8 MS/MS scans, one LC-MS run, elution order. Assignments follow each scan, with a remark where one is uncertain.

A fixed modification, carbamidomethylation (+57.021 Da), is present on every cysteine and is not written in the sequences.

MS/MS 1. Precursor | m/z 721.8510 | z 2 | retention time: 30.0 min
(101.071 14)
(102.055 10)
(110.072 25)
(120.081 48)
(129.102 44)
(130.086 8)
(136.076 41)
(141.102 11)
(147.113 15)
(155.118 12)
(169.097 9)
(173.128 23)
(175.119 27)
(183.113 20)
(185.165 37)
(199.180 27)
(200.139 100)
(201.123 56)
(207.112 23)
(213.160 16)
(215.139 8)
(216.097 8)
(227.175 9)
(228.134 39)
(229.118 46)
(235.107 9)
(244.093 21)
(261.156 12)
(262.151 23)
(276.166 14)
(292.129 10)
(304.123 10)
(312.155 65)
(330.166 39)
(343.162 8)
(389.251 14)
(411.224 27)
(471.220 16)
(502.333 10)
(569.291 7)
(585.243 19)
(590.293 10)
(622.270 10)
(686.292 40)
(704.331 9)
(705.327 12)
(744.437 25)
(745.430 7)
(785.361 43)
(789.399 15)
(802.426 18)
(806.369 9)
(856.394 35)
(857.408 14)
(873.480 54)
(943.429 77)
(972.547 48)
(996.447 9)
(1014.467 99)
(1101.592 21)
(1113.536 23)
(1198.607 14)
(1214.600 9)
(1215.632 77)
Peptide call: DLTVASAVTSCYR [99%]
Backbone bonds with an ion: 9 of 12
Interpreted peaks:
* 136.076 = immonium Y
* 175.119 = y1
* 201.123 = a2
* 215.139 = int. LT
* 229.118 = b2
* 312.155 = b3-H2O
* 330.166 = b3
* 411.224 = b4-H2O
* 569.291 = b6-H2O
* 585.243 = y4
* 686.292 = y5
* 785.361 = y6
* 856.394 = y7
* 943.429 = y8
* 996.447 = y9-H2O
* 1014.467 = y9
* 1113.536 = y10
Likely interfering peptide: NINEVENQILTR [z=2] - b2 228.134, y2 276.166, y3 389.251, b4 471.220, y4 502.333, y6 744.437, y7 873.480, y8 972.547, y9 1101.592, y10 1215.632

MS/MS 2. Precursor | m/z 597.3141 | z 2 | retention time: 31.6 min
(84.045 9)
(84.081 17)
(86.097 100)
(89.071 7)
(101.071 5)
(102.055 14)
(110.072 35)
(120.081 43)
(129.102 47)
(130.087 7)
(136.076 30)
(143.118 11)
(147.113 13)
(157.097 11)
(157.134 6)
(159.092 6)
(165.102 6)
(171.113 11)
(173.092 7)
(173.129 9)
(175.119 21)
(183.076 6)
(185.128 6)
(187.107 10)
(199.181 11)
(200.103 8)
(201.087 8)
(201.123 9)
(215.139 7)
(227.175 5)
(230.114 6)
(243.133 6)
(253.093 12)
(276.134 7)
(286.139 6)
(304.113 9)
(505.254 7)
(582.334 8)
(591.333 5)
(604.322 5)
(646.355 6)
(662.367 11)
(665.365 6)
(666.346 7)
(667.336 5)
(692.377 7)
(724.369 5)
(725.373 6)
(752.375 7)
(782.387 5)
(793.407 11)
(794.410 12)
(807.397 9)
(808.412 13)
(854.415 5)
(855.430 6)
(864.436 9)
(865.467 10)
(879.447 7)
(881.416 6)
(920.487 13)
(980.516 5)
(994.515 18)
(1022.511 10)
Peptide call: AQESLETFIR [65%] or VASAAMAMLTAR selected as M+1 [5%]
Interpreted peaks (first sequence):
* 84.045 = immonium E-H2O
* 86.097 = immonium L/I
* 101.071 = immonium Q
* 102.055 = immonium E
* 120.081 = immonium F
* 175.119 = y1
* 183.076 = b2-NH3
* 200.103 = b2
* 665.365 = y5
* 865.467 = y7
* 994.515 = y8

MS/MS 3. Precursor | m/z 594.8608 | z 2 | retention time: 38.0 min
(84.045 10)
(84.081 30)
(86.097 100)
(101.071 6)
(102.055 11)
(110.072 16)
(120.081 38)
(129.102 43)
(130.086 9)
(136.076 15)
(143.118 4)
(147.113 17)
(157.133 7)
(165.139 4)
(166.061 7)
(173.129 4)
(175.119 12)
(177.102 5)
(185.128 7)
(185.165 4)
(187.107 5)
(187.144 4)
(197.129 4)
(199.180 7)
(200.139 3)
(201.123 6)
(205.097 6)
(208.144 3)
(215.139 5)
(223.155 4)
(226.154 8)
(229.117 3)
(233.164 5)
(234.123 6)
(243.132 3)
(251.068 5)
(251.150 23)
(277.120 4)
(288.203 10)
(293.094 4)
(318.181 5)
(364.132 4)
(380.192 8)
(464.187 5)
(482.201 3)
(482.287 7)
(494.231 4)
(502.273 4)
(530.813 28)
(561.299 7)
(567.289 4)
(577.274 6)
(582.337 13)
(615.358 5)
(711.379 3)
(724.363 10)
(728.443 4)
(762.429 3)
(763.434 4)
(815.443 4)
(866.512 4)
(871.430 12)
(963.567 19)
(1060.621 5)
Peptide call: KPPGVFGLFVK [90%]
Backbone bonds with an ion: 4 of 10
Interpreted peaks:
* 84.081 = immonium K-NH3
* 86.097 = immonium L/I
* 120.081 = immonium F
* 129.102 = y1-H2O
* 130.086 = y1-NH3
* 147.113 = y1
* 208.144 = b2-H2O
* 226.154 = b2
* 318.181 = int. FGL
* 482.287 = y9++
* 530.813 = y10++
* 866.512 = y8
* 963.567 = y9
* 1060.621 = y10

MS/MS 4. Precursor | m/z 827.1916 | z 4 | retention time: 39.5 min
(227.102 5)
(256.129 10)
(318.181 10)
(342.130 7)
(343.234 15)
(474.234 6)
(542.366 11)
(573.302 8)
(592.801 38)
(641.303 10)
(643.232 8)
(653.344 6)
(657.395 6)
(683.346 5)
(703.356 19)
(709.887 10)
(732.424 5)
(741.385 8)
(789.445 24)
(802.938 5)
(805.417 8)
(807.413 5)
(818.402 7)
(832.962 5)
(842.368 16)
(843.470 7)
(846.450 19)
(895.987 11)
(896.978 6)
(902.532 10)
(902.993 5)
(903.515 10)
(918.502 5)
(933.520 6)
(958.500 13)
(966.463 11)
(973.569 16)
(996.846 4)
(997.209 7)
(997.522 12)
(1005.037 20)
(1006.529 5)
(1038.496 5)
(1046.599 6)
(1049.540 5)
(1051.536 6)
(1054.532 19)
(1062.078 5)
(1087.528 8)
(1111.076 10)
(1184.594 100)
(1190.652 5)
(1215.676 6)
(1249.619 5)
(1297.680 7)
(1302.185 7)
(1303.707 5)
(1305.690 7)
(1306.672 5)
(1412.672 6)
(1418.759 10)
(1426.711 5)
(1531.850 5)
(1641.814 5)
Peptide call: AFVSSVLDGSLKPHLLSQEIPEDWDAKPVK [90%]
Backbone bonds with an ion: 10 of 29
Interpreted peaks:
* 227.102 = int. PE
* 318.181 = b3
* 342.130 = int. PED
* 343.234 = y3
* 474.234 = b5-H2O
* 542.366 = y5
* 573.302 = b6-H2O
* 592.801 = y10++
* 643.232 = int. PEDWD
* 657.395 = y6
* 843.470 = y7
* 958.500 = y8
* 1005.037 = b19++
* 1184.594 = y10
* 1297.680 = y11
* 1426.711 = y12
* 1641.814 = y14

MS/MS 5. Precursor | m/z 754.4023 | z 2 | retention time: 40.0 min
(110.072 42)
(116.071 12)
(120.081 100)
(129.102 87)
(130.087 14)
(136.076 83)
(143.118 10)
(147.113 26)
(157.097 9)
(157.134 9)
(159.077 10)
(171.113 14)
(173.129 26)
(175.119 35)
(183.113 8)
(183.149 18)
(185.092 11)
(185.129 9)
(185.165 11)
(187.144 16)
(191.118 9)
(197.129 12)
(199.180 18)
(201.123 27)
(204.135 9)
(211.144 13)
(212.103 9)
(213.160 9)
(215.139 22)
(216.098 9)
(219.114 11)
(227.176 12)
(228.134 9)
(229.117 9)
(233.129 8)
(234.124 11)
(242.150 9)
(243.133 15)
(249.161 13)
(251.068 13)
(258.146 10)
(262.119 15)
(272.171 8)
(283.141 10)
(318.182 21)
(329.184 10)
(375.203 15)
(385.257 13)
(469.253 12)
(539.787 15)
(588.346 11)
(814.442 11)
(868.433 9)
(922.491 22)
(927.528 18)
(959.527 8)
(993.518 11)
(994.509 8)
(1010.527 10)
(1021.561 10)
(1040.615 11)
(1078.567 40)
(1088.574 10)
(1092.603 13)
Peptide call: SASGLAVFEIDGTLK [90%]
Backbone bonds with an ion: 5 of 14
Interpreted peaks:
* 120.081 = immonium F
* 129.102 = y1-H2O
* 130.087 = y1-NH3
* 147.113 = y1
* 159.077 = b2
* 922.491 = y8
* 1021.561 = y9
* 1092.603 = y10

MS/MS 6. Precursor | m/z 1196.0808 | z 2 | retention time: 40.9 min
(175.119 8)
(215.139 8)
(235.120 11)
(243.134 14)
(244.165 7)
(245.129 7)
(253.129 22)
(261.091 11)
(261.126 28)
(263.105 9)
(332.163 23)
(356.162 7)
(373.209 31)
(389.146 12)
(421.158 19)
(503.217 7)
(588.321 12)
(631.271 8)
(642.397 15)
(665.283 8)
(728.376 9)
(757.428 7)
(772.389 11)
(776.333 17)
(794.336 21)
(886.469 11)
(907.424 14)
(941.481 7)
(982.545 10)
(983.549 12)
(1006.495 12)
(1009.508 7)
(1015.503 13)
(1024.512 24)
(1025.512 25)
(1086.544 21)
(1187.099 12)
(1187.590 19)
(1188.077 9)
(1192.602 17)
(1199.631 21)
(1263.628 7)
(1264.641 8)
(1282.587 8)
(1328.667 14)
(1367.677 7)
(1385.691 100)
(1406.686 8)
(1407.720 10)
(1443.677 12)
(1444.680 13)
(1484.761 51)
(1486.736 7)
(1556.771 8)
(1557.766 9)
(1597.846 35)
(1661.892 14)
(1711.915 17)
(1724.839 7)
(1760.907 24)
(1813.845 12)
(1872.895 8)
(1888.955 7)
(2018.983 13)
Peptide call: ELMEQYLVGELAEEDRIPEK [90%]
Backbone bonds with an ion: 15 of 19
Interpreted peaks:
* 215.139 = a2
* 243.134 = b2
* 261.091 = int. ME
* 356.162 = b3-H2O
* 373.209 = y3
* 389.146 = int. MEQ
* 503.217 = b4
* 631.271 = b5
* 642.397 = y5
* 757.428 = y6
* 776.333 = b6-H2O
* 794.336 = b6
* 886.469 = y7
* 907.424 = b7
* 1006.495 = b8
* 1009.508 = y17++
* 1015.503 = y8
* 1086.544 = y9
* 1187.099 = prec-H2O++
* 1187.590 = prec-NH3++
* 1199.631 = y10
* 1328.667 = y11
* 1367.677 = y12-H2O
* 1385.691 = y12
* 1484.761 = y13
* 1597.846 = y14
* 1760.907 = y15
* 1888.955 = y16
* 2018.983 = b17

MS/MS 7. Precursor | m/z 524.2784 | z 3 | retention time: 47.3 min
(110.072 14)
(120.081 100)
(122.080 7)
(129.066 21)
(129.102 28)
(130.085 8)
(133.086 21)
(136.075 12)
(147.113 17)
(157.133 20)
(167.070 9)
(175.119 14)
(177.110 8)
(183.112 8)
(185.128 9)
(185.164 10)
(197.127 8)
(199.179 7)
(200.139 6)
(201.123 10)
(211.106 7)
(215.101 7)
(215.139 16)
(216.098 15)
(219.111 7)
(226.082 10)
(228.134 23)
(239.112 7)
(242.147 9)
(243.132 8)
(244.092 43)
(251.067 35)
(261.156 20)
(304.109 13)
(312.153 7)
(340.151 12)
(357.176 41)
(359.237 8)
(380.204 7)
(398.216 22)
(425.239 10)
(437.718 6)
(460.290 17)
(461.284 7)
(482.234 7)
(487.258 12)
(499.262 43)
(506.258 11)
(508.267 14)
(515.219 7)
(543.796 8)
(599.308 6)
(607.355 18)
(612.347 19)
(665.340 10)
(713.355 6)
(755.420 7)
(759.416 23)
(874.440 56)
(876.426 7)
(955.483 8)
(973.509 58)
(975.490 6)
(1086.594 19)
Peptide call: GALNEIVDFITHNK [99%]
Backbone bonds with an ion: 11 of 13
Interpreted peaks:
* 110.072 = immonium H
* 120.081 = immonium F
* 129.066 = b2
* 129.102 = y1-H2O
* 130.085 = y1-NH3
* 147.113 = y1
* 157.133 = int. AL-CO
* 185.128 = int. AL
* 197.127 = int. IT-H2O
* 200.139 = int. LN-CO
* 215.101 = int. VD
* 215.139 = int. IT
* 216.098 = int. NE-CO
* 226.082 = int. NE-H2O
* 228.134 = int. LN
* 239.112 = int. TH
* 242.147 = b3
* 243.132 = int. EI
* 244.092 = int. NE
* 261.156 = y2
* 357.176 = int. LNE
* 380.204 = y3-H2O
* 398.216 = y3
* 482.234 = y4-NH3
* 487.258 = y8++
* 499.262 = y4
* 543.796 = y9++
* 612.347 = y5
* 665.340 = y11++
* 759.416 = y6
* 874.440 = y7
* 973.509 = y8
* 1086.594 = y9

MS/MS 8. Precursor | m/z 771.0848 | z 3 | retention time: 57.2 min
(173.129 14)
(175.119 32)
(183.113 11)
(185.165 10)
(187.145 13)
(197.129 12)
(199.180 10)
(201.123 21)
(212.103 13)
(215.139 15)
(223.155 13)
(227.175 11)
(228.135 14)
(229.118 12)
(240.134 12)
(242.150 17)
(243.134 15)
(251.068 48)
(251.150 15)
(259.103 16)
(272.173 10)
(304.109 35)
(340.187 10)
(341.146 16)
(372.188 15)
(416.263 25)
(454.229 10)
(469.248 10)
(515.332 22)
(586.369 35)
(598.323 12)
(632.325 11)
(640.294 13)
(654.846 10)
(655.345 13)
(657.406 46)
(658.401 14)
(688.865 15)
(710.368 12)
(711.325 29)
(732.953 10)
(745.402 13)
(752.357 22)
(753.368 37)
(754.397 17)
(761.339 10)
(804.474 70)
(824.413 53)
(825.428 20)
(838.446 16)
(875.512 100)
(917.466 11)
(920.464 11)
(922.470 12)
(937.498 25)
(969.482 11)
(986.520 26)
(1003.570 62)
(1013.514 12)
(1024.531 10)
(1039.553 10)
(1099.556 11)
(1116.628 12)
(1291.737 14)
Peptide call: NPELADALLSGNLQAFAAVLQR [99%]
Backbone bonds with an ion: 16 of 21
From protein: Ubiquitin-like domain-containing protein (pdam_00003412, A0A3M6TA50)
Residues: 188-209
Interpreted peaks:
* 173.129 = int. LS-CO
* 175.119 = y1
* 183.113 = int. LS-H2O
* 199.180 = int. LL-CO
* 201.123 = int. LS
* 212.103 = b2
* 215.139 = int. EL-CO
* 227.175 = int. LL
* 228.135 = int. NL
* 242.150 = int. LQ
* 243.134 = int. EL
* 259.103 = int. SGN
* 340.187 = int. PEL
* 341.146 = b3
* 372.188 = int. LSGN
* 416.263 = y3
* 454.229 = b4
* 515.332 = y4
* 586.369 = y5
* 640.294 = b6
* 657.406 = y6
* 711.325 = b7
* 804.474 = y7
* 824.413 = b8
* 875.512 = y8
* 937.498 = b9
* 1003.570 = y9
* 1024.531 = b10

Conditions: organism=Pocillopora acuta. The study asks which coral proteins change at the onset of metamorphosis, from swimming planula to the metamorphosis-committed settler (stage 4). Pools of larvae from distinct brooding Pocillopora acuta parent colonies were sampled at both stages to consider maternal carry-over effects. Conditions of this sample: material: whole larvae (pool of 10); time: planula larva. Proteins were digested with trypsin. The instrument in this experiment was Q Exactive HF; ions were fragmented by HCD.